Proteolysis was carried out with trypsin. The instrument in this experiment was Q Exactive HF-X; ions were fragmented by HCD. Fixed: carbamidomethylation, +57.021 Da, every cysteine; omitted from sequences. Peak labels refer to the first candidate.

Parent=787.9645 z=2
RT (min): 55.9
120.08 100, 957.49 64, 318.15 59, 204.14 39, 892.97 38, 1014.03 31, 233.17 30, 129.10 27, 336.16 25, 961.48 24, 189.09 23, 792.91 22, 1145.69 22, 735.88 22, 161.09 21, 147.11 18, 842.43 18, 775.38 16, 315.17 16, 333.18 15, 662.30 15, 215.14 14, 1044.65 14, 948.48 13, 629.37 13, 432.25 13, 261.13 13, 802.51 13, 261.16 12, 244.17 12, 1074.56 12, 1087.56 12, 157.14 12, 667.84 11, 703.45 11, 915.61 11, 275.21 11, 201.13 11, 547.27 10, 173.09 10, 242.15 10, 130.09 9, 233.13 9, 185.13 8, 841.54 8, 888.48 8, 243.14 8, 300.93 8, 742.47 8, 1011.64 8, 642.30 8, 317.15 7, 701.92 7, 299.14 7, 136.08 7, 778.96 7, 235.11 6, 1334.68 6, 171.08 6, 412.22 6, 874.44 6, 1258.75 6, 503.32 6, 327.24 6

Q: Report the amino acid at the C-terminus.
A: That is lysine (K).

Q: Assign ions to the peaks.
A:
y1 +K	147.11
y2 +K	275.21
y4 +LD	503.32
y6 +TV	703.45
y7 +V	802.51
y8 +L	915.61
y9 +E	1044.65
y10 +T	1145.69
y13(2+) +GSL	701.92
b2 +AT	173.09
b4 +GS	317.15
y1-H2O	129.10
y1-NH3	130.09
b4-H2O	299.14
b5-H2O	412.22
parent-H2O(2+)	778.96

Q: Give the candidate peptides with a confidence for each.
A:
#1 ATGSLTELVTVLDKK	confident, 99%

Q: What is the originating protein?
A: Glyceraldehyde-3-phosphate dehydrogenase (gap, A0A2R7ZY66, Carnobacterium divergens), residues 238 to 252.